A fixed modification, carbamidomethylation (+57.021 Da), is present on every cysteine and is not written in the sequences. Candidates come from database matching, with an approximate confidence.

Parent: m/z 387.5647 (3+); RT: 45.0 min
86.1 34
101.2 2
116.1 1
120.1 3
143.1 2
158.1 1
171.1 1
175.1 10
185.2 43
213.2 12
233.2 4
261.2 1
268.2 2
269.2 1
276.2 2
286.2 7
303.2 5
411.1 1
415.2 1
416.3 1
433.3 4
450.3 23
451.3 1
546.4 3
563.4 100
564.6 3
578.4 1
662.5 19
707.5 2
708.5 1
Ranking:
- VAGLLEQFKR - very high, 99%
Modified residues: none | Theoretical neutral mass: 1159.6713 Da | Explained intensity: 29% | Bond coverage: 3 of 9 | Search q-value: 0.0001 | Neutral mass: 1159.672 Da | Residues whose order the peaks leave open: V1-Q7
Labelled peaks: 86.1 -> imm(L/I) | 120.1 -> imm(F) | 175.1 -> y_1 | 286.2 -> y_2-NH3 | 303.2 -> y_2 | 433.3 -> y_3-NH3 | 450.3 -> y_3 | 451.3 -> y_3 13C

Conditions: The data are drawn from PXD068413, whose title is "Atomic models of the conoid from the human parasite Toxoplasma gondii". The biological source of the sample is Toxoplasma gondii. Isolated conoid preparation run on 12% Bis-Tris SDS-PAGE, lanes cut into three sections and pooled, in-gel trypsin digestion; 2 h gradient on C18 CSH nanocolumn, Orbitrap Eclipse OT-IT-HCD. The proteins had been digested by trypsin. The spectra were recorded on Orbitrap Eclipse. Expect fragment mass errors of up to 0.5 m/z.